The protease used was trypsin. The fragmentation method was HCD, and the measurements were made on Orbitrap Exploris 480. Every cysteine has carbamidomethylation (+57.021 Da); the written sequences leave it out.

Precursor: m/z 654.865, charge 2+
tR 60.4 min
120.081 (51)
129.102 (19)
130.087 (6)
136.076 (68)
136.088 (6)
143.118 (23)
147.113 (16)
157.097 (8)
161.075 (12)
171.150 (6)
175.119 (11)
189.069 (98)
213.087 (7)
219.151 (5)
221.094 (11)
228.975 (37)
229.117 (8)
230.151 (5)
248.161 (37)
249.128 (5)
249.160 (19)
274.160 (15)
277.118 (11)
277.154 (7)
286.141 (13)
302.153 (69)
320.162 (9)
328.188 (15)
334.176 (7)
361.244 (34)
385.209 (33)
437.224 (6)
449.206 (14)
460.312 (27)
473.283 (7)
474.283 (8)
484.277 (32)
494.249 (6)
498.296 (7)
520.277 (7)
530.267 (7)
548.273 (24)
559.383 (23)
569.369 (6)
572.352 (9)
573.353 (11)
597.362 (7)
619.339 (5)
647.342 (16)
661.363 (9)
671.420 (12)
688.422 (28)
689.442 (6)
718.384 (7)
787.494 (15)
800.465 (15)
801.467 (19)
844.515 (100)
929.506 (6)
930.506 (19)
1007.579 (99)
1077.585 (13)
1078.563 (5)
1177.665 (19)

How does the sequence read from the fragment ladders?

The neutral mass calculated from the precursor m/z 654.865 and charge 2+ is 1307.715 Da.

y series read C-terminus first; origin at water plus a proton (19.018):
y1 147.113: +128.095 = K
y2 248.161: +101.048 = T
y3 361.244: +113.083 = L/I
y4 460.312: +99.068 = V
y5 559.383: +99.071 = V
y6 688.422: +129.039 = E
y7 787.494: +99.072 = V
y8 844.515: +57.021 = G
y9 1007.579: +163.064 = Y
Remainder from the last y ion to MH+: 301.14 = a stretch that the mass alone does not identify

b-ion series, N-terminus onward, starting at 1.007 (a proton):
b2 189.069: +188.062 = perhaps G + M, or S + T (order unknown)
b3 302.153: +113.084 = L/I

So far the sequence reads {188.062}LYGVEVVLTK, with masses in place of the unread parts. I and L are not distinguished.

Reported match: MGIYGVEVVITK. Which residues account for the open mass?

188.062: MG, 188.062 by calculation
Peptide mass: 1307.716 Da (calculated).

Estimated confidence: confident
Assigned peaks:
y1-H2O	129.102
y1-NH3	130.087
immonium Y	136.076
y1	147.113
int GV	157.097
a2	161.075
b2	189.069
int YG	221.094
int VE	229.117
y2-H2O	230.151
y2	248.161
int IY-CO	249.160
a3	274.160
int IY	277.154
int GVE	286.141
b3	302.153
int YGV	320.162
int VEV	328.188
int GIY	334.176
y3	361.244
int GVEV	385.209
int YGVE	449.206
y4	460.312
y5	559.383
y6	688.422
y7	787.494
y8	844.515
y9	1007.579